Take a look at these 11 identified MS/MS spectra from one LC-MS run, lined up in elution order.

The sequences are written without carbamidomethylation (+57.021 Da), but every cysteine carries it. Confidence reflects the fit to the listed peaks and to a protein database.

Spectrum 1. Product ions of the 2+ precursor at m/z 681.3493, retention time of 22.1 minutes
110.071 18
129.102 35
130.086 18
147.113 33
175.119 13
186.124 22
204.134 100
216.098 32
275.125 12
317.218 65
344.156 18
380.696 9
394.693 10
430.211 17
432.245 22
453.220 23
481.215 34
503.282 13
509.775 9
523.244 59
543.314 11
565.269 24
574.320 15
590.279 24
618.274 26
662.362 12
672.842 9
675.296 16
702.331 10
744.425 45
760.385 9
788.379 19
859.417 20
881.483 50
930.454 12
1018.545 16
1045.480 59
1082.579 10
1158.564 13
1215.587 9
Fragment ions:
m/z 110.071: Imm-H
m/z 129.102: y1-18
m/z 130.086: y1-17
m/z 147.113: y1
m/z 186.124: y2-18
m/z 204.134: y2
m/z 216.098: b2
m/z 275.125: int HH
m/z 317.218: y3
m/z 344.156: b3
m/z 394.693: b7^2
m/z 430.211: b8^2
m/z 432.245: y4
m/z 453.220: a4
m/z 481.215: b4
m/z 503.282: y5
m/z 509.775: y10^2
m/z 523.244: b10^2
m/z 574.320: y6
m/z 590.279: a5
m/z 618.274: b5
m/z 672.842: parent-17^2
m/z 675.296: b6
m/z 744.425: y8
m/z 760.385: a7
m/z 788.379: b7
m/z 859.417: b8
m/z 881.483: y9
m/z 930.454: b9
m/z 1018.545: y10
m/z 1045.480: b10
m/z 1158.564: b11
m/z 1215.587: b12
Peptide: SQQHHGLAADLGK [firm, 99%]
Elemental formula: C57H92N20O19; Bonds covered: 11 of 12; Measured neutral mass: 1360.684 Da; Stretches of unproven order: S1-Q2

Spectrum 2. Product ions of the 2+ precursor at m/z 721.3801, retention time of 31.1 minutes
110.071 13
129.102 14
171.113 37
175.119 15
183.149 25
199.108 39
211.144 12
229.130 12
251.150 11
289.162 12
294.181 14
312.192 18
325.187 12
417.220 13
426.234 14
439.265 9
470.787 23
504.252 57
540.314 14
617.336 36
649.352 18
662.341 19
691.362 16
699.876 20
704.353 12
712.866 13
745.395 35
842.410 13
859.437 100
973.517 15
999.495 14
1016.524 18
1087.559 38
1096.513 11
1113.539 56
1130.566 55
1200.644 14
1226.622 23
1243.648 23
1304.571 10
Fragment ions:
m/z 171.113: a2
m/z 175.119: y1
m/z 183.149: int PI-28
m/z 199.108: b2
m/z 211.144: int PI
m/z 289.162: y2
m/z 294.181: b3-18
m/z 312.192: b3
m/z 325.187: int PIN
m/z 417.220: y3
m/z 426.234: b4
m/z 504.252: y4
m/z 617.336: y5
m/z 662.341: y11-17^2
m/z 712.866: parent-17^2
m/z 745.395: y6
m/z 842.410: y7-17
m/z 859.437: y7
m/z 999.495: y8-17
m/z 1016.524: y8
m/z 1113.539: y9-17
m/z 1130.566: y9
m/z 1226.622: y10-17
m/z 1243.648: y10
Peptide: TPINR(+0.98)NQLSQNR [firm, 99%]
Elemental formula: C58H100N22O21; Bonds covered: 10 of 11; Measured neutral mass: 1440.746 Da; Stretches of unproven order: T1-P2

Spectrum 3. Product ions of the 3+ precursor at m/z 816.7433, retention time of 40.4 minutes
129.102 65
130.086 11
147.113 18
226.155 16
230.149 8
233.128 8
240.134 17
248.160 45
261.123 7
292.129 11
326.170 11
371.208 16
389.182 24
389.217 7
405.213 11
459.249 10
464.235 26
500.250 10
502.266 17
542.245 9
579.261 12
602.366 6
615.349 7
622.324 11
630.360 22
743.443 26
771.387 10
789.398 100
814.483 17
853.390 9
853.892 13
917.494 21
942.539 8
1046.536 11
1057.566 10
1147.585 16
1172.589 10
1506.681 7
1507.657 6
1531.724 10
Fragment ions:
m/z 129.102: y1-18
m/z 130.086: y1-17
m/z 147.113: y1
m/z 226.155: b2
m/z 230.149: y2-18
m/z 233.128: int PY-28
m/z 248.160: y2
m/z 261.123: int PY
m/z 292.129: int YQ
m/z 326.170: int PID
m/z 371.208: b3-18
m/z 389.182: int PYQ
m/z 389.217: b3
m/z 405.213: int YQL
m/z 459.249: y8^2
m/z 464.235: y4
m/z 500.250: b4-17
m/z 502.266: int PYQL
m/z 542.245: int PIDSE
m/z 579.261: y5
m/z 602.366: a5
m/z 615.349: int PYQLI
m/z 630.360: b5
m/z 743.443: b6
m/z 771.387: y7-18
m/z 789.398: y7
m/z 814.483: b7
m/z 853.390: y15^2
m/z 853.892: y15^2 isotope
m/z 917.494: y8
m/z 942.539: b8
m/z 1046.536: y9
m/z 1057.566: b9
m/z 1147.585: y10
m/z 1172.589: b10
m/z 1506.681: y13
m/z 1531.724: b13
Peptide: KPYQLIAQDN(+0.98)ETEKPIDSETK [firm, 99%]
Elemental formula: C106H170N26O40; Bonds covered: 16 of 20; Measured neutral mass: 2447.208 Da; Stretches of unproven order: K1-P2, Q4-L5, P15-I16, S18-E19

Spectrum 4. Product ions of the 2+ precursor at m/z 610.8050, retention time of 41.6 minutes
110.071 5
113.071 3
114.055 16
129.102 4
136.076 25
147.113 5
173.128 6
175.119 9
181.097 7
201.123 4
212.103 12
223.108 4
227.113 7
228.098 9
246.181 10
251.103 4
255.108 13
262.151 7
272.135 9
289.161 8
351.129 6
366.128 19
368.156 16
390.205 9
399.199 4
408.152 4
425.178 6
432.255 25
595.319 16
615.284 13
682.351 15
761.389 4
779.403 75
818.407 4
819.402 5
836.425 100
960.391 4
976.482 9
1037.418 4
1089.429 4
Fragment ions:
m/z 136.076: Imm-Y
m/z 173.128: int LS-28
m/z 175.119: y1
m/z 201.123: int LS
m/z 223.108: int SY-28
m/z 251.103: int SY
m/z 262.151: y2
m/z 289.161: y5-18^2
m/z 390.205: y7^2
m/z 432.255: y4
m/z 595.319: y5
m/z 682.351: y6
m/z 761.389: y7-18
m/z 779.403: y7
m/z 818.407: y8-18
m/z 819.402: y8-17
m/z 836.425: y8
Peptide: (+43.01)-ANRGPSYGLSR [good, 90%]
Elemental formula: C50H81N19O17; Bonds covered: 7 of 10; Measured neutral mass: 1219.595 Da; Stretches of unproven order: A1-R3, G8-L9

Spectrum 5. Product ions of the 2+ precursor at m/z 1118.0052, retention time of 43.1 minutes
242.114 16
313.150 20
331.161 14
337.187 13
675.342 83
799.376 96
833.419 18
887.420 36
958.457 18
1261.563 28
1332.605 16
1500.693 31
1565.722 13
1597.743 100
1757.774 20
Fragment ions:
m/z 242.114: b3-18
m/z 313.150: b4-18
m/z 331.161: b4
m/z 337.187: int PPAA
m/z 675.342: y7
m/z 799.376: y17^2
m/z 887.420: y9
m/z 958.457: y10
m/z 1261.563: y13
m/z 1332.605: y14
m/z 1500.693: y16
m/z 1597.743: y17
m/z 1757.774: y18
Peptide: ASTAFCPPAASSEAPDGPSSTAR [good, 90%]
Elemental formula: C92H143N27O36S; Bonds covered: 9 of 22; Measured neutral mass: 2233.996 Da; Stretches of unproven order: A1-A4, P8-A9, S11-E13, P15-D16, G17-R23

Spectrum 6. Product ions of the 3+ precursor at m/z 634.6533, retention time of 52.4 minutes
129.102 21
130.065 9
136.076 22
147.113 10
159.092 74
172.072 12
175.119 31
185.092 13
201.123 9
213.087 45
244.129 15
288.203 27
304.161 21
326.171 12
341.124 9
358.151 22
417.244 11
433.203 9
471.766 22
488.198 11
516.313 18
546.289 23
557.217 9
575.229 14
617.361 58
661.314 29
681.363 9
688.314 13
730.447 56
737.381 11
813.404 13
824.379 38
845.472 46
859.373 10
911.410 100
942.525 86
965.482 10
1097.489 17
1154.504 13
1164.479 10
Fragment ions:
m/z 175.119: y1
m/z 185.092: int PD-28
m/z 201.123: int SI
m/z 213.087: int PD
m/z 244.129: b2
m/z 288.203: y2
m/z 326.171: int PDI
m/z 417.244: y3
m/z 471.766: y8^2
m/z 488.198: b4
m/z 516.313: y4
m/z 557.217: b5-18
m/z 575.229: b5
m/z 617.361: y5
m/z 688.314: b6
m/z 730.447: y6
m/z 845.472: y7
m/z 859.373: b8
m/z 942.525: y8
m/z 1154.504: b11-18
Peptide: KDEN(+0.98)SINGTPDITVEIR [firm, 99%]
Elemental formula: C79H132N22O32; Bonds covered: 13 of 16; Measured neutral mass: 1900.938 Da; Stretches of unproven order: K1-D2, E3-N4, N7-G8
Likely also present: NGWSYDIEER, 2+, precursor 634.78. Ions: b2 172.072, y2 304.161, b3 358.151, y3 433.203, y4 546.289, y5 661.314, y6 824.379, y7 911.410, y8 1097.489

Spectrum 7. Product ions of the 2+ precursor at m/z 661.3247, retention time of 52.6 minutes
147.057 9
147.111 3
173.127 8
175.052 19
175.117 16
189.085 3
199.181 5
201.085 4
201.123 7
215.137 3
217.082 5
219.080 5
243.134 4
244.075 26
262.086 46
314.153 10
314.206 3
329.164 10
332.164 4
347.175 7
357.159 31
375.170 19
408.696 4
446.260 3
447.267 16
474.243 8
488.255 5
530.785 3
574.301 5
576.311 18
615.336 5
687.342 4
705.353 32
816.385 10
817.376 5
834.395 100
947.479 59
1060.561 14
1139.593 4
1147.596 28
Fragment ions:
m/z 147.057: a1
m/z 173.127: int SL-28
m/z 175.052: b1
m/z 175.117: y1
m/z 201.123: int SL
m/z 215.137: int IE-28
m/z 243.134: int IE
m/z 244.075: b2-18
m/z 262.086: b2
m/z 314.206: int SLI
m/z 347.175: a3
m/z 357.159: b3-18
m/z 375.170: b3
m/z 408.696: y7-18^2
m/z 447.267: y4
m/z 474.243: y8^2
m/z 488.255: b4
m/z 530.785: y9^2
m/z 574.301: y10^2
m/z 576.311: y5
m/z 687.342: y6-18
m/z 705.353: y6
m/z 816.385: y7-18
m/z 817.376: y7-17
m/z 834.395: y7
m/z 947.479: y8
m/z 1060.561: y9
m/z 1147.596: y10
Peptide: (+43.01)-MSLIEEEGSKR [firm, 99%]
Elemental formula: C53H92N16O21S; Bonds covered: 8 of 10; Measured neutral mass: 1320.635 Da; Stretches of unproven order: G8-K10

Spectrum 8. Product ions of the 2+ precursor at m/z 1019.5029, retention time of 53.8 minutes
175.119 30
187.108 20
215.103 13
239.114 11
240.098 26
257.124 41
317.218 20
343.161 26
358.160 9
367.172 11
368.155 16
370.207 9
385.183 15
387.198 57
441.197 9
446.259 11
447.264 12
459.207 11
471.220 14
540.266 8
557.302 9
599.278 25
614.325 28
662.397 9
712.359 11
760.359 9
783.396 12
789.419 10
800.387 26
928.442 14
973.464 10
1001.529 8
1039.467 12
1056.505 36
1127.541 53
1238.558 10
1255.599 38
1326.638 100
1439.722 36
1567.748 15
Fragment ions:
m/z 175.119: y1
m/z 187.108: a2
m/z 215.103: b2
m/z 257.124: int QQ
m/z 343.161: b3
m/z 370.207: int QQI
m/z 385.183: int QQQ
m/z 387.198: y3
m/z 471.220: b4
m/z 557.302: y5
m/z 599.278: b5
m/z 614.325: y6
m/z 712.359: b6
m/z 783.396: b7
m/z 800.387: y8
m/z 928.442: y9
m/z 1056.505: y10
m/z 1127.541: y11
m/z 1255.599: y12
m/z 1326.638: y13
m/z 1439.722: y14
Peptide: DVQQQIAQAQQGEGGLPDR [firm, 99%]
Elemental formula: C83H136N28O32; Bonds covered: 14 of 18; Measured neutral mass: 2036.991 Da; Stretches of unproven order: D1-V2, G12-E13, G15-L16, P17-D18

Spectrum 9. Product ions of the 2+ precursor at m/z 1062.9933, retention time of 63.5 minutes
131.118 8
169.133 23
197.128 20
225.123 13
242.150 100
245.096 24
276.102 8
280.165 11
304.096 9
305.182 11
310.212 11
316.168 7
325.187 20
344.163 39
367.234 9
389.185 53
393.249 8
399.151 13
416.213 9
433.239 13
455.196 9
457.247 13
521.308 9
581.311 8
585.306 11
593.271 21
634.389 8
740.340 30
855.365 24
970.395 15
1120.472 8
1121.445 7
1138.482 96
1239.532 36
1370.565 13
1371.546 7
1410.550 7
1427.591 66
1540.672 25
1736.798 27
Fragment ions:
m/z 169.133: int PV-28
m/z 197.128: int PV
m/z 225.123: b2-17
m/z 242.150: b2
m/z 245.096: int M(+15.99)P
m/z 276.102: int QM(+15.99)
m/z 305.182: y3
m/z 310.212: int PVL
m/z 325.187: b3-64
m/z 344.163: int M(+15.99)PV
m/z 367.234: int PVLG
m/z 389.185: b3
m/z 399.151: int PADD
m/z 416.213: y4-17
m/z 433.239: y4
m/z 457.247: int M(+15.99)PVL
m/z 521.308: b5-64
m/z 585.306: b5
m/z 593.271: y5
m/z 634.389: b6-64
m/z 740.340: y6
m/z 855.365: y7
m/z 970.395: y8
m/z 1120.472: y10-18
m/z 1138.482: y10
m/z 1239.532: y11
m/z 1370.565: y12
m/z 1427.591: y13
m/z 1540.672: y14
m/z 1736.798: y16
Peptide: LQM(+15.99)PVLGMTPADDFCQGTK [firm, 99%]
Elemental formula: C90H145N23O30S3; Bonds covered: 13 of 18; Measured neutral mass: 2123.972 Da; Stretches of unproven order: L1-Q2, P4-V5, P10-A11, G17-K19

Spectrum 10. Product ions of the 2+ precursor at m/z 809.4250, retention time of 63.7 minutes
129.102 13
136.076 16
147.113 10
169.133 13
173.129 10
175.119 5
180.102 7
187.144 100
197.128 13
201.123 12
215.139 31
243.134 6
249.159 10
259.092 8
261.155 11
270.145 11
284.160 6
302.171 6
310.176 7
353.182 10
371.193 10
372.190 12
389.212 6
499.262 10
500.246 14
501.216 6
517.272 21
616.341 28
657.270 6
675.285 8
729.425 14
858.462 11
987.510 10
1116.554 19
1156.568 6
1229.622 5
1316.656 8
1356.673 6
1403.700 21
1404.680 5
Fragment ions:
m/z 129.102: y1-18
m/z 147.113: y1
m/z 173.129: int IS-28
m/z 187.144: a2
m/z 197.128: b2-18
m/z 201.123: int IS
m/z 215.139: b2
m/z 243.134: int LE
m/z 259.092: int EE
m/z 261.155: y2
m/z 284.160: b3-18
m/z 302.171: b3
m/z 371.193: b4-18
m/z 372.190: y3-17
m/z 389.212: y3
m/z 499.262: y4-18
m/z 500.246: y4-17
m/z 501.216: int LEEE
m/z 517.272: y4
m/z 616.341: y5
m/z 729.425: y6
m/z 858.462: y7
m/z 987.510: y8
m/z 1116.554: y9
m/z 1229.622: b11
m/z 1316.656: y11
m/z 1403.700: y12
Peptide: TISSLEEEIVQQNK [good, 90%]
Elemental formula: C68H116N18O27; Bonds covered: 11 of 13; Measured neutral mass: 1616.835 Da; Stretches of unproven order: T1-I2, S4-L5

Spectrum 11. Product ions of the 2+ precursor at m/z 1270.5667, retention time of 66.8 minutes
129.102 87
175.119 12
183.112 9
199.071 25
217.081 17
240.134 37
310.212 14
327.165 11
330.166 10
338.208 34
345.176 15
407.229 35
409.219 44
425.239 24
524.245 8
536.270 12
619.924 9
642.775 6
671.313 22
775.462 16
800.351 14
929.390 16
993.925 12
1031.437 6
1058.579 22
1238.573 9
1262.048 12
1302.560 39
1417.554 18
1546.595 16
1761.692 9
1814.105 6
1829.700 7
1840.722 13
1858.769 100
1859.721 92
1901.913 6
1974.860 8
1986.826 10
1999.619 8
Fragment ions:
m/z 175.119: y1
m/z 199.071: int SE-18
m/z 217.081: int SE
m/z 310.212: a3
m/z 327.165: int SEK-18
m/z 330.166: int ISE
m/z 338.208: b3
m/z 345.176: int SEK
m/z 407.229: b4-18
m/z 409.219: y3
m/z 425.239: b4
m/z 524.245: y4
m/z 536.270: b5-18
m/z 642.775: y11-18^2
m/z 671.313: y5
m/z 800.351: y6
m/z 929.390: y7
m/z 993.925: y17^2
m/z 1238.573: b11
m/z 1262.048: parent-17^2
m/z 1302.560: y11
m/z 1761.692: y15
m/z 1858.769: y16
Peptide: (-17.03)-QLISEKPSQEDGNTTEEFDSFR [good, 90%]
Elemental formula: C108H162N28O43; Bonds covered: 12 of 21; Measured neutral mass: 2539.119 Da; Stretches of unproven order: Q1-I3, S8-D11, G12-T15, S20-F21

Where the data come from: This sample is of Homo sapiens origin. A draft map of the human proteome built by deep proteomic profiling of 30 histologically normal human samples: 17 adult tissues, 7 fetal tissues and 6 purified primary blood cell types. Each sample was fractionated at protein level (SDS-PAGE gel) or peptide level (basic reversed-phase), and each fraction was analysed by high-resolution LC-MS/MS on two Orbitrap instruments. Sample conditions: clinical group: histologically normal; time: adult; material: retina; extract: basic reversed-phase peptide fractionation; method: basic reversed-phase fractionation, LTQ Orbitrap Elite; fraction: 23. The peptides result from digestion with trypsin. Which fragmentation method? HCD.